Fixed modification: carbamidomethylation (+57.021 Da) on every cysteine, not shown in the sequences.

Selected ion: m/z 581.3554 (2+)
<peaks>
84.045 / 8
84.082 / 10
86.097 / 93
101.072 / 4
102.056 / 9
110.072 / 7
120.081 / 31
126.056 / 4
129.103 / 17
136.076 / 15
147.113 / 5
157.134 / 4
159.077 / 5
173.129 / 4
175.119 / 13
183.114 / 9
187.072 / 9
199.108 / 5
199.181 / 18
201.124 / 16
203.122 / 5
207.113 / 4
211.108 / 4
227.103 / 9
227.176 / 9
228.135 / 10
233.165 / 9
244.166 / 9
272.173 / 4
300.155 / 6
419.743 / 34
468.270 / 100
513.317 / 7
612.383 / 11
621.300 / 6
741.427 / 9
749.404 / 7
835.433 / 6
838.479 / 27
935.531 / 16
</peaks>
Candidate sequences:
* ILPPEVQLPR [secure, 99%]
Chemical formula: C54H92N14O14; Theoretical neutral mass: 1160.6917 Da; Error: +3.9 ppm; Explained intensity: 67%; Backbone bonds with an ion: 7 of 9; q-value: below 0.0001; Source protein: FAT atypical cadherin 1 (Fat1, A0A1L1SQU7); Neutral mass: 1160.696 Da; Order not shown by the fragments: Q7-L8
Marked peaks:
<peaks>
84.045 / 8 immonium E-H2O
84.082 / 10 n/a
86.097 / 93 immonium L/I
101.072 / 4 immonium Q
102.056 / 9 immonium E
110.072 / 7 n/a
120.081 / 31 n/a
126.056 / 4 n/a
129.103 / 17 n/a
136.076 / 15 n/a
147.113 / 5 n/a
157.134 / 4 n/a
159.077 / 5 n/a
173.129 / 4 n/a
175.119 / 13 y1
183.114 / 9 n/a
187.072 / 9 n/a
199.108 / 5 PE-CO internal
199.181 / 18 a2
201.124 / 16 n/a
203.122 / 5 n/a
207.113 / 4 n/a
211.108 / 4 n/a
227.103 / 9 PE internal
227.176 / 9 b2
228.135 / 10 VQ internal
233.165 / 9 n/a
244.166 / 9 n/a
272.173 / 4 y2
300.155 / 6 n/a
419.743 / 34 y7^2
468.270 / 100 y8^2
513.317 / 7 y4
612.383 / 11 y5
621.300 / 6 n/a
741.427 / 9 y6
749.404 / 7 n/a
835.433 / 6 n/a
838.479 / 27 y7
935.531 / 16 y8
</peaks>

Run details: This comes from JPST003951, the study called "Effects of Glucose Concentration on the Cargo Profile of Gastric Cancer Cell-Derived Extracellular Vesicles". Derived from Mus musculus. Recorded for this sample: strain: GAN-KP gastric cancer cells; material: extracellular vesicles from conditioned medium. The peptides come from proteins digested with trypsin. Measurements were performed with Q Exactive as the instrument.